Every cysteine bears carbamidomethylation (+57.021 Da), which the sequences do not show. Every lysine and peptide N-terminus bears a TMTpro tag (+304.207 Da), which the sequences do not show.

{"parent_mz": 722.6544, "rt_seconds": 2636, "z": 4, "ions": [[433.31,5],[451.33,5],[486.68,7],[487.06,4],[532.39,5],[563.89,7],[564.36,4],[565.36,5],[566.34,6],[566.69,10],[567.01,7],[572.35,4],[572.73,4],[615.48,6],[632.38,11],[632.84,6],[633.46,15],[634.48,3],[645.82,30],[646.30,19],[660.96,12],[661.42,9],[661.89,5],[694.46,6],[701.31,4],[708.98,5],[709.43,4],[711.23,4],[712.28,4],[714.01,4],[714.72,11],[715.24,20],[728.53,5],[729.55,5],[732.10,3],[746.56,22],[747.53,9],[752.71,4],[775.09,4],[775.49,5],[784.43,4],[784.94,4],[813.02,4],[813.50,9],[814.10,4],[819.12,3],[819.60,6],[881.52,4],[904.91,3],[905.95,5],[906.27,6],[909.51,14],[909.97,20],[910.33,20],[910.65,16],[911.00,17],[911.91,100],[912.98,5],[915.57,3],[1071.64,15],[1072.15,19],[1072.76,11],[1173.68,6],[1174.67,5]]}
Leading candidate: QVTIPSQDQEHGHKENK [99%]
Mods: only the fixed ones; Mass error: +4.0 ppm; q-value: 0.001; Observed mass: 2886.588 Da; Order taken from the database: Q1-V2, P5-Q7, Q9-H11
Ion assignments: [(451.33, "y1"), (532.39, "b2"), (565.36, "y2"), (632.38, "y5 2+"), (633.46, "b3"), (634.48, "b3 isotope"), (660.96, "y6 2+"), (694.46, "y3"), (714.72, "y13 3+"), (728.53, "b4-H2O"), (746.56, "b4"), (747.53, "b4 isotope"), (784.43, "b11 2+"), (881.52, "b13 2+"), (915.57, "y10 2+"), (1071.64, "y13 2+"), (1173.68, "b8"), (1174.67, "b8 isotope")]

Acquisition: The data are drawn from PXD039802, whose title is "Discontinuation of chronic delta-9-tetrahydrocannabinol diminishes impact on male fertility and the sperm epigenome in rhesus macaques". The specimen is from Macaca mulatta. Recorded for this sample: run type: fraction series; material: seminal fluid; mixed conditions: pre-THC, moderate THC, heavy THC and post-discontinuation samples plus pooled reference. The digestion used trypsin. The data come from Orbitrap Fusion. Low-resolution MS/MS; allow 0.5 m/z on fragment masses.